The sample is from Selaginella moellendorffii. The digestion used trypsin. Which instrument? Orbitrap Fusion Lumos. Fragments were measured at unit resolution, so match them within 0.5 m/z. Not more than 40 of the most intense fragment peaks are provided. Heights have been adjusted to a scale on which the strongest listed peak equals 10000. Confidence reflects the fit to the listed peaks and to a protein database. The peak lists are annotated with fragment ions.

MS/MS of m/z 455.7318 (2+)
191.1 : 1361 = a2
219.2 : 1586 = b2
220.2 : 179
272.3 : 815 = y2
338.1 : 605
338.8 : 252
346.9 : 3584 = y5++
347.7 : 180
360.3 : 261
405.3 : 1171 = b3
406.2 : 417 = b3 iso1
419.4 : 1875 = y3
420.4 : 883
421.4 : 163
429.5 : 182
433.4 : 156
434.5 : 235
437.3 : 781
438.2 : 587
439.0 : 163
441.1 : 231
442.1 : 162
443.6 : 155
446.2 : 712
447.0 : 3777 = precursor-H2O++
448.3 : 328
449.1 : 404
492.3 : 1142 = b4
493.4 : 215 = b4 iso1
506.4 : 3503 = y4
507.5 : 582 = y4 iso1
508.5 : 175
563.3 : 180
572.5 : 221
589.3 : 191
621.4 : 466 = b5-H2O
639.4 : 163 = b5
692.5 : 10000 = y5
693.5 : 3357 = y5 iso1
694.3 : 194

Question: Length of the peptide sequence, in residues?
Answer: Peptide length = 7 residues.

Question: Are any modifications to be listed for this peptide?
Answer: No, nothing to report.

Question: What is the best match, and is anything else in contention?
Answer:
1) AFWSFPR, 99%

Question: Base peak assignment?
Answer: The m/z 692.5 peak is y5, meaning the last 5 residues (WSFPR), charge 1+.